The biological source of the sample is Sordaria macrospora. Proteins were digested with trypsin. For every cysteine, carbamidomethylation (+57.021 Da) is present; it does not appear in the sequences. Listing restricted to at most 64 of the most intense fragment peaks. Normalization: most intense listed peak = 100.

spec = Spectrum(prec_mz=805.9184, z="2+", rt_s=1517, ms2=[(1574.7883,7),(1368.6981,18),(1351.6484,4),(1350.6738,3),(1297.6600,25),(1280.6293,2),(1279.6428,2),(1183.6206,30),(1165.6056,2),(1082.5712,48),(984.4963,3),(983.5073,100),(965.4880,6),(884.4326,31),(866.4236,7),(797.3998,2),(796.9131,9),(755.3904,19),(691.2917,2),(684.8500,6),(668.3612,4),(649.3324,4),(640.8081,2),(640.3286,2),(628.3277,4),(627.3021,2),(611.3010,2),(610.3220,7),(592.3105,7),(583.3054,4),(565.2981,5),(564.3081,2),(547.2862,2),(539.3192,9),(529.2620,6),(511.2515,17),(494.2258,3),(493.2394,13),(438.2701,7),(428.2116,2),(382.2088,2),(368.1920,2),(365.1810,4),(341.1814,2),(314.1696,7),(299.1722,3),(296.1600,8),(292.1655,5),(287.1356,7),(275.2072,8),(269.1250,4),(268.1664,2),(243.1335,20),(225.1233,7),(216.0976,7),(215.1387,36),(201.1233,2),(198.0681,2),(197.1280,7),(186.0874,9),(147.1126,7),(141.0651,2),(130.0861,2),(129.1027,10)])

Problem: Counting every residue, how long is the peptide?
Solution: Peptide length = 14 residues.

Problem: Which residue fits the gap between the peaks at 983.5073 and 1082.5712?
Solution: A difference of 99.0639 is observed; it matches valine (V), residue mass 99.0684.

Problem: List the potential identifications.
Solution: ELANTVVESETYKK
Certainty: 0.99
Other contenders: none

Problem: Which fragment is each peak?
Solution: 983.5073 y8, 1082.5712 y9, 215.1387 a2, 884.4326 y7, 1183.6206 y10, 1297.6600 y11, 243.1335 b2, 755.3904 y6, 1368.6981 y12, 511.2515 b5-H2O, 129.1027 y1-H2O, 796.9131 precursor-H2O++, 539.3192 y4, 186.0874 int. AN, 296.1600 b3-H2O, 275.2072 y2, 610.3220 b6-H2O, 866.4236 y7-H2O, 438.2701 y3, 287.1356 int. ANT, 216.0976 int. NT, 592.3105 y10++, 314.1696 b3, 147.1126 y1, 225.1233 b2-H2O, 965.4880 y8-H2O, 684.8500 y12++, 529.2620 b5, 292.1655 int. YK, 269.1250 int. ANT-H2O, 583.3054 y10-H2O++, 668.3612 y5, 628.3277 b6, 649.3324 y11++, 1350.6738 y12-H2O, 299.1722 int. LAN, 1279.6428 y11-H2O, 130.0861 y1-NH3, 1280.6293 y11-NH3, 640.3286 y11-H2O++, 797.3998 precursor-NH3++, 1165.6056 y10-H2O, 611.3010 b6-NH3, 201.1233 int. TV, 428.2116 b4

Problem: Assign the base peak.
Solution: The signal at m/z 983.5073 corresponds to y8, namely the last 8 residues (VESETYKK), charge 1+.

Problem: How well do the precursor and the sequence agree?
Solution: The calculated m/z equals 805.9172; accordingly, the error equals +1.4 ppm.

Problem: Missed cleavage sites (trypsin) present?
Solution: 1 found, after K13.

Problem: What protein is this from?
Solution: PH domain-containing protein (SMACR_00211, A0A8S9A1B3), residues 209 to 222.